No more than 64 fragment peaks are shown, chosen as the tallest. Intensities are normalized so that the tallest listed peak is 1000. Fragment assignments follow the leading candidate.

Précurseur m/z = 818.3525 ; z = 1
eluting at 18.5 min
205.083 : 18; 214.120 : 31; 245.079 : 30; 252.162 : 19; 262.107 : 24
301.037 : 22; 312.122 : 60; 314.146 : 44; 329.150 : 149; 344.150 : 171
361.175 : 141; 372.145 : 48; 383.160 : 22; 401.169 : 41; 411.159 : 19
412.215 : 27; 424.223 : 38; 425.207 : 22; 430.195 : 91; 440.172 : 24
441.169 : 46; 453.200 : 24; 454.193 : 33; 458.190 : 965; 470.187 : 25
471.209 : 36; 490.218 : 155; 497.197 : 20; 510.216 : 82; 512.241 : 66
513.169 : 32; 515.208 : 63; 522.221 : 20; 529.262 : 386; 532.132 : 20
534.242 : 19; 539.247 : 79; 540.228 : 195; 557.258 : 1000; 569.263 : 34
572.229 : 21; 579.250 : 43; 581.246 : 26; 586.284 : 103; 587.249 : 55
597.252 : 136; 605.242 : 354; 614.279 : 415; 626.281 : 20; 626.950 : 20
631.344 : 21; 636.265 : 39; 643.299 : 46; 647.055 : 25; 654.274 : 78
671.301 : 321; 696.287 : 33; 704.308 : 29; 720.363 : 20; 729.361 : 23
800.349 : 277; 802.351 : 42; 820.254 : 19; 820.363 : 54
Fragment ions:
- y2 +GE, 205.083
- y3 +G, 262.107
- y4 +V, 361.175
- y5 +E, 490.218
- y6 +D, 605.242
- y7 +V, 704.308
- b2 +NV, 214.120
- b3 +D, 329.150
- b4 +E, 458.190
- b5 +V, 557.258
- b6 +G, 614.279
- b7 +G, 671.301
- b4-H2O, 440.172
- b4-NH3, 441.169
- b5-H2O, 539.247
- b5-NH3, 540.228
- b6-NH3, 597.252
- b7-NH3, 654.274
- a4, 430.195
- a5, 529.262
- a6, 586.284
- a7, 643.299
- prec-H2O, 800.349
- internal DE, 245.079
- internal VDE, 344.150
- internal DEVG, 401.169
Potential peptides:
- NVDEVGGE (confidence 99%)
Precursor error: -0.2 ppm; Backbone bonds with an ion: 7 of 7; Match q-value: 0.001; Precursor neutral mass: 817.345 Da; Residues the ladder does not order: none

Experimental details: Species sampled: Homo sapiens. Sample conditions: material: pancreatic islets; clinical group: non-diabetic donor; treatment: none (untreated); extract: HLA class I-bound peptides (W6/32 immunoprecipitation). The peptides were analyzed without enzymatic digestion. For these measurements the instrument was timsTOF SCP.